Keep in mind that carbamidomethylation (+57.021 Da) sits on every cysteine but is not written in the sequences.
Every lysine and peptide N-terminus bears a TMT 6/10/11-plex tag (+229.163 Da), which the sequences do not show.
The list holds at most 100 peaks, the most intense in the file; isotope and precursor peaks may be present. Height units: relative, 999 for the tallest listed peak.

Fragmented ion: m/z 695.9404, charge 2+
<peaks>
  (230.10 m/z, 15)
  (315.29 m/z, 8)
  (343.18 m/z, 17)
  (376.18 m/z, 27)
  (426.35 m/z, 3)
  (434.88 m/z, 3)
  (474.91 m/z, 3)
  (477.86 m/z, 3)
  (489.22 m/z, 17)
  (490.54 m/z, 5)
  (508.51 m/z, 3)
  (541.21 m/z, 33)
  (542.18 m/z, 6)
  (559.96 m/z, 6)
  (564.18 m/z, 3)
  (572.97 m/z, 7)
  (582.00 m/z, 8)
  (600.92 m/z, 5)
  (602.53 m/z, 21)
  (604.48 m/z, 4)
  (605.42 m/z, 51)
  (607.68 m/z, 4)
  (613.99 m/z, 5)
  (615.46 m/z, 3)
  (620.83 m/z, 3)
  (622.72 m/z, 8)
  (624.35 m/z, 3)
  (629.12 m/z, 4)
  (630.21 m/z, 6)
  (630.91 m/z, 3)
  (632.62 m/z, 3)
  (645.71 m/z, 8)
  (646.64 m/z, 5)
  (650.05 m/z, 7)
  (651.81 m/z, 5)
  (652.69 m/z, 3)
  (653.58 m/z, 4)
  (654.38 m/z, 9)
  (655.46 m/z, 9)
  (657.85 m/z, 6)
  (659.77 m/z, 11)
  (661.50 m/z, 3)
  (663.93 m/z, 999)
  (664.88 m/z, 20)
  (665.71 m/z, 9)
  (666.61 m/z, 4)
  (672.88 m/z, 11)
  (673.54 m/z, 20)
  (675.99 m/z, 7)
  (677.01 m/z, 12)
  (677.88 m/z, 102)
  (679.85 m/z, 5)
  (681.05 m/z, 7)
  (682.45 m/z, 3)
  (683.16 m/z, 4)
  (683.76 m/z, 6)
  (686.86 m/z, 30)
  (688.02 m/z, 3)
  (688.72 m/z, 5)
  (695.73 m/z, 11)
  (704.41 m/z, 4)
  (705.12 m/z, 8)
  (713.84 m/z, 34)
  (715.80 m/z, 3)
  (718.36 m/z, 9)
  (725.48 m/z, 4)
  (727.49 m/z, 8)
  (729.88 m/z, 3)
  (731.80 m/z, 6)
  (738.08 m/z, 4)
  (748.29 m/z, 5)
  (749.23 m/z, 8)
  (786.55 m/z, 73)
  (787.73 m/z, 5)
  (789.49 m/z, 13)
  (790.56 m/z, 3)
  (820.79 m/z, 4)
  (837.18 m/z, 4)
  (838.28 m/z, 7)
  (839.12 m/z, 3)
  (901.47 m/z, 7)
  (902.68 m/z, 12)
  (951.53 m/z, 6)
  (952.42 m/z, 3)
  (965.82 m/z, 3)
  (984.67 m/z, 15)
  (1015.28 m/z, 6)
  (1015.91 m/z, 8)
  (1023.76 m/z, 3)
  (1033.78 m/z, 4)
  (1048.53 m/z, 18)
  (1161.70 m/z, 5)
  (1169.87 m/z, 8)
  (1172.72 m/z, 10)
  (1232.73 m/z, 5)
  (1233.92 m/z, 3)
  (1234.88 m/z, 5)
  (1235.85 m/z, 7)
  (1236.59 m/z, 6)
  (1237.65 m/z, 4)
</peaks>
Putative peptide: no reliable match

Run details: Sample source (organism): Saccharomyces cerevisiae. Yeast proteome changes during the heat shock response were quantified with TMT 2-plex labelling to assess the precision of peptide-level quantitation using multinotch MS3. Each labelled mix combines two conditions, was fractionated by basic-pH reversed-phase chromatography, and was analysed as a series of fractions; three such experiments were run. Sample conditions: run type: fraction series; method: TMT 2-plex, multinotch SPS-MS3, Orbitrap Fusion; fraction: super-fraction 7. Expect fragment mass errors of up to 0.5 m/z.